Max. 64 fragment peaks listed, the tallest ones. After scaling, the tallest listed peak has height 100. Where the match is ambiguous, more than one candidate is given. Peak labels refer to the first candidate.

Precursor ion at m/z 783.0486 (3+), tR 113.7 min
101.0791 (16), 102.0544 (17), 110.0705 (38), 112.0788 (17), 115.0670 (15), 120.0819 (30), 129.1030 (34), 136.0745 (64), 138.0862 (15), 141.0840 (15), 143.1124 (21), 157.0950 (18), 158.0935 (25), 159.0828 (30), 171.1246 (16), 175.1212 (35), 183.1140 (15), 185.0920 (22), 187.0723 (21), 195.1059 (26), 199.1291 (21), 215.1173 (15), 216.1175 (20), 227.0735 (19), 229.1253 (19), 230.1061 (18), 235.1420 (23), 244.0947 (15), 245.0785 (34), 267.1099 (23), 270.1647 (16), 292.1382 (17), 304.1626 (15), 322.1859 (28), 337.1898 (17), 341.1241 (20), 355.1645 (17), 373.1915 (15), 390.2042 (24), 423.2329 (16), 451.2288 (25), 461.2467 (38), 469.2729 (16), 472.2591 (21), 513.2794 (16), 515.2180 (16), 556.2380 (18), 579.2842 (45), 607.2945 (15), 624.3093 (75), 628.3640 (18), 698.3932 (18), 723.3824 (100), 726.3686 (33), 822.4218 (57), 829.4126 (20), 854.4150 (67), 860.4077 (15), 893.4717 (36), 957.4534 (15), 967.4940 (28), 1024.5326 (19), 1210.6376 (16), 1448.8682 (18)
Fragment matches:
102.0544,imm. E
110.0705,imm. H
120.0819,imm. F
136.0745,imm. Y
158.0935,y1-17
175.1212,y1
187.0723,internal GE
215.1173,y2-17
244.0947,internal GGE
245.0785,internal ED
267.1099,internal HE
322.1859,b3
355.1645,b6-17^2
390.2042,y4
423.2329,a4
451.2288,b4
461.2467,y5
579.2842,b5
607.2945,y6-17
624.3093,y6
723.3824,y7
726.3686,b6
854.4150,b7
893.4717,y9
967.4940,b8
1024.5326,b9
Potential peptides:
1) ALHEQFQLGGEDEAVVYAGTGR (99%)
PTMs: none | Formula: C102H155N29O35 | Theoretical neutral mass: 2346.1240 Da | Matched intensity: 54% | Bonds covered: 13 of 21 | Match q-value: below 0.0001 | Protein: Aspartokinase (lysC, P26512) | Position in protein: 400-421

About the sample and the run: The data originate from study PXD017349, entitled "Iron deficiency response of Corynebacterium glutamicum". The sample was taken from Corynebacterium glutamicum ATCC 13032. The sample: strain: ATCC 13032; genotype: wild type; material: cells; medium: glucose minimal medium; time: late exponential phase; treatment: regular iron; dose: 36 µM iron. Proteins were subjected to digestion with trypsin. The instrument used was TripleTOF 6600.